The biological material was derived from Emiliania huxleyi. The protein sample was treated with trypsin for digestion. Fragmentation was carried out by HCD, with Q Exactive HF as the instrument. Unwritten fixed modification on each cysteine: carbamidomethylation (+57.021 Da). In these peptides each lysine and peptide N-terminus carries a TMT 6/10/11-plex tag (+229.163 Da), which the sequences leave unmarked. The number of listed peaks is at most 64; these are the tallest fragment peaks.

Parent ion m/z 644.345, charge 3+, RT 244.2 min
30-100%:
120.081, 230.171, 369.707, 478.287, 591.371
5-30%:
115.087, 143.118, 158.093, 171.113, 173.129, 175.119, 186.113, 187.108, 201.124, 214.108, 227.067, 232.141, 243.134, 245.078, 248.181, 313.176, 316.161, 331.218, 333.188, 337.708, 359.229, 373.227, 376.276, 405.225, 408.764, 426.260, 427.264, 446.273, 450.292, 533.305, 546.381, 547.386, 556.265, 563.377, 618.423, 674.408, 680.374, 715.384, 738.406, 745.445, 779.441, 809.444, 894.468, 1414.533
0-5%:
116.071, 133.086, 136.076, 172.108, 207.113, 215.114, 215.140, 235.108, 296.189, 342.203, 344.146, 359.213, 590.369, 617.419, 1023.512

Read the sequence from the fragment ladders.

The precursor appears at m/z 644.345 with charge 3+; its neutral mass is 1930.013 Da.

y ions: C-terminus first, starting mass water plus a proton (19.018):
y1 175.119: +156.101 = R
y2 232.141: +57.022 = G
y3 333.188: +101.047 = T
y4 446.273: +113.085 = L/I
y5 533.305: +87.032 = S
y6 680.374: +147.069 = F
y7 779.441: +99.067 = V
y8 894.468: +115.027 = D
y9 1023.512: +129.044 = E
Whole peptide (MH+) minus the last y ion: 907.51 = a gap (residues unknown)

The b ladder begins at 1.007 (a proton) and is read from the N-terminus:
b1 331.218: +330.211 = T with the terminal +229.16
b2 478.287: +147.069 = F
b3 591.371: +113.084 = L/I
b4 738.406: +147.035 = M(+15.99)
b5 809.444: +71.038 = A

Between the cleavages of b 809.444 and y 1023.512, by the precursor mass: 99.07 = V

The matching peptide is TFLM[Oxidation]AVEDVFSITGR; 1930.007 Da is its calculated mass. The mass differences alone cannot distinguish L from I.

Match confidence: secure, 99%
Assignments: {"591.371": "b3", "478.287": "b2", "120.081": "imm(F)", "230.171": "tag ion", "533.305": "y5", "809.444": "b5", "680.374": "y6", "738.406": "b4", "175.119": "y1", "333.188": "y3", "143.118": "int. AV-28", "232.141": "y2", "674.408": "b4-64", "446.273": "y4", "158.093": "y1-17", "331.218": "b1", "745.445": "b5-64", "563.377": "a3", "201.124": "int. SI", "227.067": "int. ED-18", "316.161": "y3-17", "779.441": "y7", "173.129": "int. SI-28", "171.113": "int. AV", "894.468": "y8", "450.292": "a2", "245.078": "int. ED", "1023.512": "y9", "215.114": "y2-17", "344.146": "int. VED", "207.113": "int. FS-28", "235.108": "int. FS", "215.140": "int. IT"}